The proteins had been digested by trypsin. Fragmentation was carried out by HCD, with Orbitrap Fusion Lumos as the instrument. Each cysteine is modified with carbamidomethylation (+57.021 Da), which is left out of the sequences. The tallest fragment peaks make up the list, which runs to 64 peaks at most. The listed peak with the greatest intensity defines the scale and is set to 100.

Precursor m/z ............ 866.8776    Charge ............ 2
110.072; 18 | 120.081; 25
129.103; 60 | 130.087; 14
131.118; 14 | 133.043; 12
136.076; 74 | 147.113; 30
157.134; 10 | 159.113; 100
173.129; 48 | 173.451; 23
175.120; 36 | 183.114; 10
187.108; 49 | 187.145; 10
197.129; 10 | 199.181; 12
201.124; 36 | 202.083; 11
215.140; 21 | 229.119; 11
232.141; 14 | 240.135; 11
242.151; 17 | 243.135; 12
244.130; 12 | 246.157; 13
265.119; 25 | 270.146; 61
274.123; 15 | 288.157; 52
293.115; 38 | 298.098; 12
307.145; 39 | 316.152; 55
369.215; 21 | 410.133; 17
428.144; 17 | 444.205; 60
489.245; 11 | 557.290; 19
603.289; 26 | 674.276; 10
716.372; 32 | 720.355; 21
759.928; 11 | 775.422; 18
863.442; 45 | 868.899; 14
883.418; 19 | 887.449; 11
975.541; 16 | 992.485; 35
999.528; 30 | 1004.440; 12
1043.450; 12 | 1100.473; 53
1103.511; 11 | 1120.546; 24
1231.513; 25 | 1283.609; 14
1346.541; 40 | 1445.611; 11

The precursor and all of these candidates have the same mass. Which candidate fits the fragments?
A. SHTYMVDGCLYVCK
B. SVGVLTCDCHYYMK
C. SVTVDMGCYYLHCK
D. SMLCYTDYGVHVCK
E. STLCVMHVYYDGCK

Chosen: C (SVTVDMGCYYLHCK). How many b and y ions match? 2 for A, 3 for B, 13 for C, 2 for D and 2 for E.

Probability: 0.99
Fragment ions: {"y(1)": 147.113, "y(2)": 307.145, "y(3)": 444.205, "y(4)": 557.290, "y(5)": 720.355, "y(6)": 883.418, "y(7)": 1043.450, "y(8)": 1100.473, "y(9)": 1231.513, "y(10)": 1346.541, "y(11)": 1445.611, "b(2)": 187.108, "b(3)": 288.157, "y(1)-H2O": 129.103, "y(1)-NH3": 130.087, "b(3)-H2O": 270.146, "b(4)-H2O": 369.215, "a(2)": 159.113, "int. VT-CO": 173.129, "int. VT-H2O": 183.114, "int. VT": 201.124, "int. HC": 298.098, "int. TVD": 316.152, "H immonium": 110.072, "C(cam) immonium": 133.043, "Y immonium": 136.076}